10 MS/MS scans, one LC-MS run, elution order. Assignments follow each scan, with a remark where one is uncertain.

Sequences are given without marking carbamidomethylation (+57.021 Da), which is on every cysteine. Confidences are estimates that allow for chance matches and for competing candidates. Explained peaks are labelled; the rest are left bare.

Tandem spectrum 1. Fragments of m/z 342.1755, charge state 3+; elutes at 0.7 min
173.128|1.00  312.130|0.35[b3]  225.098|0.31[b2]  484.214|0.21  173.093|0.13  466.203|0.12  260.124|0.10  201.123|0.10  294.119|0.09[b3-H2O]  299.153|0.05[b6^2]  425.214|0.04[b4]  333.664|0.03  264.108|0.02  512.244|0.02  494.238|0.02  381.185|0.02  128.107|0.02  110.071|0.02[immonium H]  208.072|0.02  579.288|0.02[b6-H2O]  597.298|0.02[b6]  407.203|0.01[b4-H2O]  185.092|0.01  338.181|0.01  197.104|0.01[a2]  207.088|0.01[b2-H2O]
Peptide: HSSLATYSR selected as M+3
P(correct): 95%
Mods: none
Intensity explained: 33%

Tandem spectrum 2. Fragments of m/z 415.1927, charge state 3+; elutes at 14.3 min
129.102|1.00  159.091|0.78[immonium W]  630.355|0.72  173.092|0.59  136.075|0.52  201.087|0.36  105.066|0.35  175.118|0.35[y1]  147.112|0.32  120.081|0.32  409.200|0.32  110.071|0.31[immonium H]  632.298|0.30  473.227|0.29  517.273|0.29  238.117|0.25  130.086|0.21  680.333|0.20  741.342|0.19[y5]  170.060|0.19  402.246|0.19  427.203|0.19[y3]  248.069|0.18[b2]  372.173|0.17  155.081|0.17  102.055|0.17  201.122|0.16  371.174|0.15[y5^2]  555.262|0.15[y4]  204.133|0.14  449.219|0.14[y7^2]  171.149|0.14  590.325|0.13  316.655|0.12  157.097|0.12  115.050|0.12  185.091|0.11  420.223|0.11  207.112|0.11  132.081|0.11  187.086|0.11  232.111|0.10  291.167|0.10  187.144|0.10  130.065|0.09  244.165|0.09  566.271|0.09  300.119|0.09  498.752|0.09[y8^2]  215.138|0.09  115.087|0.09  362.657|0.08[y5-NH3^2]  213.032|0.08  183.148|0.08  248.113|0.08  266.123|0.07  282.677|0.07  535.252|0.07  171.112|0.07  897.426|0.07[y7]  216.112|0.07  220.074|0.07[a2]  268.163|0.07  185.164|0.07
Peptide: SCVGVWQHDR
P(correct): 99%
Mods: only the fixed ones
Intensity explained: 22%

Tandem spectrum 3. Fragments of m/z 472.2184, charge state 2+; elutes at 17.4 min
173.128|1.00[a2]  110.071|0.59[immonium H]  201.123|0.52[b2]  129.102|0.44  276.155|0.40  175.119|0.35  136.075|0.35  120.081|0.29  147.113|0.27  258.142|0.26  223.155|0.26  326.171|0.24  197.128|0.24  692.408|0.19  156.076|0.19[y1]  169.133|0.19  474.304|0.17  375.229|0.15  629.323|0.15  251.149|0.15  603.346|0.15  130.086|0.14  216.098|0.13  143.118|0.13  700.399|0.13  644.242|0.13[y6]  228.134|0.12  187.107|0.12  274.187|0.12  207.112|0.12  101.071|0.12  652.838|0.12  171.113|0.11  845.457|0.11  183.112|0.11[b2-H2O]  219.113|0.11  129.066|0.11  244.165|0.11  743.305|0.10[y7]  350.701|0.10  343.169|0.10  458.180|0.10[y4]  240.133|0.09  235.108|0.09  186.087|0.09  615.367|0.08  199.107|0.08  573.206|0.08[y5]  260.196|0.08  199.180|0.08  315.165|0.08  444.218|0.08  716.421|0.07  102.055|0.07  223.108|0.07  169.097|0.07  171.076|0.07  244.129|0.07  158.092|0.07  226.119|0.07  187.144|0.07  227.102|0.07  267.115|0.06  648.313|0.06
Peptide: SLVADMGNH
P(correct): 85%
Mods: none
Intensity explained: 26%

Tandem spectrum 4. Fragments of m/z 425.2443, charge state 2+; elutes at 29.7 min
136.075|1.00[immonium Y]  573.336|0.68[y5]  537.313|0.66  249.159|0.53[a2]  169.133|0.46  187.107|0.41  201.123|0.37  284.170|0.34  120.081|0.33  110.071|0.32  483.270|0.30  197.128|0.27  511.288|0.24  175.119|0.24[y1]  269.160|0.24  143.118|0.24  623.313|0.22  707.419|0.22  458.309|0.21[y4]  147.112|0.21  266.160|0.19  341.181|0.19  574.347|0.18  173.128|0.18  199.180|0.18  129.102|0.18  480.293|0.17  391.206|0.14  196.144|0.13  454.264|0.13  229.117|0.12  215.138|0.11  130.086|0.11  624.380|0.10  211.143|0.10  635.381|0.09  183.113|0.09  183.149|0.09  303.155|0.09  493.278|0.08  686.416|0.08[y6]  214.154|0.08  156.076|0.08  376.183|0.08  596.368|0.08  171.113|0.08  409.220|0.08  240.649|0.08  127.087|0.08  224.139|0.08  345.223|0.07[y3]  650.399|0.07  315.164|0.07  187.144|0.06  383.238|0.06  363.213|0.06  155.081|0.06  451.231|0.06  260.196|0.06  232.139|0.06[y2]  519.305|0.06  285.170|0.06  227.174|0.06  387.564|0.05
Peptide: YIDLIGR
P(correct): 95%
Mods: none
Intensity explained: 24%

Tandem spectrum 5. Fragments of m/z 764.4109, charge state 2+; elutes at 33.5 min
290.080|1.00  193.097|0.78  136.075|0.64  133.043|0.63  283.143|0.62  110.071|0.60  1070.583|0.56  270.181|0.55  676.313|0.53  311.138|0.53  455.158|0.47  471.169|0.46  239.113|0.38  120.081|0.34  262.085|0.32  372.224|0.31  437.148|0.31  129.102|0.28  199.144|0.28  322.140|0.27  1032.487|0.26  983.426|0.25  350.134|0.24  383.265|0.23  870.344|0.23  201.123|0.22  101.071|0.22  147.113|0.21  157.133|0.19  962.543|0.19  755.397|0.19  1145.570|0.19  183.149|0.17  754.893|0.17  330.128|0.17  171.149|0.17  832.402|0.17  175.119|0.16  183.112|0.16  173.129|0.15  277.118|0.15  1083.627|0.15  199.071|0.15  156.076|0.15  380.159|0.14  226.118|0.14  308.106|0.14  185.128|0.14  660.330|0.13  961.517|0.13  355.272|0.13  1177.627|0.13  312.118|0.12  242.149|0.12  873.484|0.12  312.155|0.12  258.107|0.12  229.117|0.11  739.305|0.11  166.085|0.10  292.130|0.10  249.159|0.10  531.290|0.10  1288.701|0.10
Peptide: unknown

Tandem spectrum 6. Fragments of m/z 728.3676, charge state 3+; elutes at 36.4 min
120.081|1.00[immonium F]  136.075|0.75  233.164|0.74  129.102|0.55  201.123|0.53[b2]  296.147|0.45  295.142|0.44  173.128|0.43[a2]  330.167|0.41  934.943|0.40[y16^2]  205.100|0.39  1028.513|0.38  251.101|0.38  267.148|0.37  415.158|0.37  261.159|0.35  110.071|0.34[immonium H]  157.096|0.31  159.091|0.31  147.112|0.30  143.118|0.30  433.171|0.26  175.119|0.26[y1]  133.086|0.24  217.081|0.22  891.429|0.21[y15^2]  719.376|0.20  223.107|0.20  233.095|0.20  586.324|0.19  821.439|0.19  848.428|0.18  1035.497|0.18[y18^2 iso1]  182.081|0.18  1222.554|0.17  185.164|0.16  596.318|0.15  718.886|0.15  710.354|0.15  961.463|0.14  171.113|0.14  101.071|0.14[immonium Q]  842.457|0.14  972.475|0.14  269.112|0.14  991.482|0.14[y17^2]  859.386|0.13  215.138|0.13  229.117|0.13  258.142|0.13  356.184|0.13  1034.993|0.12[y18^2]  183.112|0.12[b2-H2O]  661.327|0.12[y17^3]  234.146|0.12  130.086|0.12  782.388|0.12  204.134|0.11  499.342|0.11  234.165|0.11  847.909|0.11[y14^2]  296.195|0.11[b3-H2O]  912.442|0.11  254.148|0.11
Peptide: LSLSSDQLNHCHQALGVFR selected as M+1
P(correct): 90%
Mods: only the fixed ones
Intensity explained: 26%

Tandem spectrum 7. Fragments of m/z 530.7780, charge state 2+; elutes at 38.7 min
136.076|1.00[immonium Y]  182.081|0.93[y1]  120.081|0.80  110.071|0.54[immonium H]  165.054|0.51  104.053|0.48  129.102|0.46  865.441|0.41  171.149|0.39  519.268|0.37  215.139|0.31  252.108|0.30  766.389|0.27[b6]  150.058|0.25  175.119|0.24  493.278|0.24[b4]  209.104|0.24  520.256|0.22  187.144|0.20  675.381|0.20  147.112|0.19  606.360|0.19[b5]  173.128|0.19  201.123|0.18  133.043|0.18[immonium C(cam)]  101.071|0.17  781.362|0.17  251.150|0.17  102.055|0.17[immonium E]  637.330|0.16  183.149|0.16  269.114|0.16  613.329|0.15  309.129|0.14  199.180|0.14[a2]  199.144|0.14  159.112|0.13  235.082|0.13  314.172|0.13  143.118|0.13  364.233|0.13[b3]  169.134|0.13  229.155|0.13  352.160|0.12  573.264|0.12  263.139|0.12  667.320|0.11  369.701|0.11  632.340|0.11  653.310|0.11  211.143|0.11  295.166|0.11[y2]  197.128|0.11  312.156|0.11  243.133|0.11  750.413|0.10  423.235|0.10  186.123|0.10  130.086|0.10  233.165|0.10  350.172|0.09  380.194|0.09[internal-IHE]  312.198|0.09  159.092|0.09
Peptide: LIHELCLY
P(correct): 98%
Mods: only the fixed ones
Intensity explained: 28%

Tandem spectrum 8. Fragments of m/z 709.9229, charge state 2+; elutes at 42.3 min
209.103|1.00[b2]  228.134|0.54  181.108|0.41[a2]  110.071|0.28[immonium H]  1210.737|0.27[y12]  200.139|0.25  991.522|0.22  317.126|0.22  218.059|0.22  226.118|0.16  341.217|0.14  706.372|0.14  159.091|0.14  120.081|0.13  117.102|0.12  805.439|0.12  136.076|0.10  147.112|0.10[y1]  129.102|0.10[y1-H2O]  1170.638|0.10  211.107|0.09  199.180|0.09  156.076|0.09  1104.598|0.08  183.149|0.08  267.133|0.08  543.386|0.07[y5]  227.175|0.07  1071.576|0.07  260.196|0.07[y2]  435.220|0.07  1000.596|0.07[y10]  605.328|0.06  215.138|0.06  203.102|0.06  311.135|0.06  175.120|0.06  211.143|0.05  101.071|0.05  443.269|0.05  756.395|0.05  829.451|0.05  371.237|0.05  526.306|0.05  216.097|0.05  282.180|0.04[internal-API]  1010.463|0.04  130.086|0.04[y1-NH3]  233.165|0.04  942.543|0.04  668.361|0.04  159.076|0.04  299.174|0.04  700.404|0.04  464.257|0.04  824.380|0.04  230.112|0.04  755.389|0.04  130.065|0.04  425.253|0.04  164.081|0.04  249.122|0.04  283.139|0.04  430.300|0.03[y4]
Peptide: HAPIATAVDIGILK
P(correct): 80%

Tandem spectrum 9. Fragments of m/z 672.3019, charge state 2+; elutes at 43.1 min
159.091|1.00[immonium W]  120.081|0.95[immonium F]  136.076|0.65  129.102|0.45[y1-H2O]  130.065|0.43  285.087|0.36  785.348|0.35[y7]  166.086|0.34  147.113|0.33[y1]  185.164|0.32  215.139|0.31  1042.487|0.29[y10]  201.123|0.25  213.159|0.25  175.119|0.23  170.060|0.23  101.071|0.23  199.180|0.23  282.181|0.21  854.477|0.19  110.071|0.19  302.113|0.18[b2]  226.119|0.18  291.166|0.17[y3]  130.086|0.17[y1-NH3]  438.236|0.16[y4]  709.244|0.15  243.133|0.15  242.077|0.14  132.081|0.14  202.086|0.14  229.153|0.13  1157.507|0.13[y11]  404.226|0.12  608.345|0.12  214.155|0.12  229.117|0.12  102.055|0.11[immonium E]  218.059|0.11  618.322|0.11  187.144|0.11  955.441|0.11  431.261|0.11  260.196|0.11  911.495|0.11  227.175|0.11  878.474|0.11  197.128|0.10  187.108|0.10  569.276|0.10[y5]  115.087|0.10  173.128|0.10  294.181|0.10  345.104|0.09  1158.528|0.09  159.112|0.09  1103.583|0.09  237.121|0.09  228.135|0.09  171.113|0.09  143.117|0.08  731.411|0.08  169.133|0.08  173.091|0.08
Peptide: WDSGISEMFGSK
P(correct): 99%
Mods: none
Intensity explained: 34%

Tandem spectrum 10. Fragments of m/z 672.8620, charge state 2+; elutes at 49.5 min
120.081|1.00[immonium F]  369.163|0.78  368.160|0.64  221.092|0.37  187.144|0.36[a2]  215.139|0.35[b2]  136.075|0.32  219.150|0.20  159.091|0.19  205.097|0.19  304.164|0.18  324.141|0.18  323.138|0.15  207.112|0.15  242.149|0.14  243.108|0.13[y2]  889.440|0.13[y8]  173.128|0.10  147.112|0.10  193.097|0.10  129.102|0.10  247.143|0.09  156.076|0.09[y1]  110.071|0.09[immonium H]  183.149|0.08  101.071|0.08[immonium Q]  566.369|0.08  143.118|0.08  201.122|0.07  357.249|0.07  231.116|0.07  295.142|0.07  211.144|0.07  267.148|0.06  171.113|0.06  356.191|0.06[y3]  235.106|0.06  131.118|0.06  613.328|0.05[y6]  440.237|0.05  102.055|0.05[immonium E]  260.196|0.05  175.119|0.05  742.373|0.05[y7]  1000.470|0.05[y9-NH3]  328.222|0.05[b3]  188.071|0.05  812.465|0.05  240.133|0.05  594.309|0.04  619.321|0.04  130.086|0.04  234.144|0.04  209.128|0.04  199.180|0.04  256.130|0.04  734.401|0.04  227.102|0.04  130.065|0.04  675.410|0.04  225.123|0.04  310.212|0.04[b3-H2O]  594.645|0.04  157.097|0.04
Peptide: TLLQFESGLISH
P(correct): 95%
Mods: none
Intensity explained: 31%

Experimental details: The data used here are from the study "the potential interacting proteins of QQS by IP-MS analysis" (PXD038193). Species sampled: Arabidopsis thaliana. The study looks for proteins that interact with QQS in Arabidopsis anthers at flower stages 12-15. Anthers from plants overexpressing tagged QQS (35S:QQS-Flag or 35S:QQS-GFP) and from wild type were immunoprecipitated with anti-FLAG or anti-GFP and analysed by MS. Wild type serves as the background control for each tag. Anthers at flower stages 12-15 were collected; proteins were immunoprecipitated via the FLAG or GFP tag and analysed by LC-MS/MS on an LTQ instrument. Experimental condition: material: anthers; time: flower stage 12-15; genotype: wild type; extract: anti-FLAG immunoprecipitation. The protease used was trypsin. Acquired on LTQ with HCD.